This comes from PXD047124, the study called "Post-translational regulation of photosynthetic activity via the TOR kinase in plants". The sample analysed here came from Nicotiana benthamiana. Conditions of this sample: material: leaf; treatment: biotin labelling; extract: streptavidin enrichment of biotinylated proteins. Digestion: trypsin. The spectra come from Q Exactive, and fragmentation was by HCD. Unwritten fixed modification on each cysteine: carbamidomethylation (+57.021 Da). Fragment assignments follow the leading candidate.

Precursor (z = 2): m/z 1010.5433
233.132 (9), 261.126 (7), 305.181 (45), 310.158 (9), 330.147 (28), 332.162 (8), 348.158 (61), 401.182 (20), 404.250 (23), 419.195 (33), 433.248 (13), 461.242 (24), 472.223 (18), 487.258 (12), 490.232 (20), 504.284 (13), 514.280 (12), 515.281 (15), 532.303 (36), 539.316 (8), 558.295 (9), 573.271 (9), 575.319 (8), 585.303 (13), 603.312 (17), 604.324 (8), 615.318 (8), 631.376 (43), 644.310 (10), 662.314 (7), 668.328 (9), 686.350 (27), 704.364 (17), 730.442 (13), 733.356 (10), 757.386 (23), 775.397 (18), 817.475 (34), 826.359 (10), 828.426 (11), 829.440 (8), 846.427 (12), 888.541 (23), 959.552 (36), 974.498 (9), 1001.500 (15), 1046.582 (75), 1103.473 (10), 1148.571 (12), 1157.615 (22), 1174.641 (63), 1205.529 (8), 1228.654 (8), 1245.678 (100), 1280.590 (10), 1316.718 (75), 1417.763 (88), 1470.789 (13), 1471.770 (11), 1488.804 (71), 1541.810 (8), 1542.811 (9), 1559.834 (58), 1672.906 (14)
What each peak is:
mz,ion
305.181,y3+ +GTK
404.250,y4+ +V
532.303,y5+ +Q
631.376,y6+ +V
730.442,y7+ +V
817.475,y8+ +S
959.552,y10+ +AA
1046.582,y11+ +S
1174.641,y12+ +Q
1245.678,y13+ +A
1316.718,y14+ +A
1417.763,y15+ +T
332.162,b3+ +LSM
603.312,b6+ +IAS
704.364,b7+ +T
775.397,b8+ +A
974.498,b10+ +AQ
515.281,y5-NH3+
1157.615,y12-NH3+
1228.654,y13-NH3+
585.303,b6-H2O+
686.350,b7-H2O+
757.386,b8-H2O+
828.426,b9-H2O+
575.319,a6+
Putative peptide: LSMIASTAAQSAASVVQVGTK
Confidence: 0.35
Runners-up: LSMIATSAAQSAASVVQVGTK [0.35]
These differ by one swap of neighbours.
Measured neutral mass: 2019.072 Da